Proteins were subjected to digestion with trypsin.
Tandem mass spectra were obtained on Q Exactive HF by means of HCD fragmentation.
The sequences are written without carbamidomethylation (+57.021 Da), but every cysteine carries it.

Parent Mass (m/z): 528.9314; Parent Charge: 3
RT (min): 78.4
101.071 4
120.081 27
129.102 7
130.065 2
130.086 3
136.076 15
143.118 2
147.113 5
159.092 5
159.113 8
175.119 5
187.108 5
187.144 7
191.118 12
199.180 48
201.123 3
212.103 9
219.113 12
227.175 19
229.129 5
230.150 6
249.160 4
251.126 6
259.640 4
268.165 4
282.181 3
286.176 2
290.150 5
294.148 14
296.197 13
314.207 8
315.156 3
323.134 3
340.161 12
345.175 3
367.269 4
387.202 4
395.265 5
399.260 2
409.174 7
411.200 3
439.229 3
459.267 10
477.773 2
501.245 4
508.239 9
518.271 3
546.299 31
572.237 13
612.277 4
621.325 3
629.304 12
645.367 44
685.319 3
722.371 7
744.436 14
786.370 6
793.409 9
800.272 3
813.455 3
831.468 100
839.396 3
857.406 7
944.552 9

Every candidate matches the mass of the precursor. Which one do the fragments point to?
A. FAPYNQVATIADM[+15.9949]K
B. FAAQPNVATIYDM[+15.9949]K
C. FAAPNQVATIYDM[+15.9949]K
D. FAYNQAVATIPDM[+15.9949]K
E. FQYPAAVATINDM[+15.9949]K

Option C: FAAPNQVATIYDM[+15.9949]K. The b and y ion matches total 4 for A, 10 for B, 12 for C, 4 for D and 3 for E.

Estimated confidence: 0.99
Peak identities:
101.071: imm Q
120.081: imm F
129.102: y1-H2O+
130.086: y1-NH3+
136.076: imm Y
147.113: y1+
191.118: a2+
219.113: b2+
230.150: y2-CH4SO+
268.165: internal ATI-H2O
286.176: internal ATI
290.150: b3+
294.148: y2+
340.161: internal PNQ
345.175: y3-CH4SO+
387.202: b4+
409.174: y3+
411.200: internal APNQ
439.229: internal PNQV
501.245: b5+
508.239: y4-CH4SO+
572.237: y4+
612.277: b6-NH3+
621.325: y5-CH4SO+
629.304: b6+
685.319: y5+
722.371: y6-CH4SO+
786.370: y6+
793.409: y7-CH4SO+
839.396: y7-H2O+
857.406: y7+
Probably mixed in: LLSVVSGLNR (2+, m/z 529.32): y1+ 175.119, b2+ 227.175, b3+ 314.207, y4+ 459.267, y5+ 546.299, y6+ 645.367, y7+ 744.436, y8+ 831.468, y9+ 944.552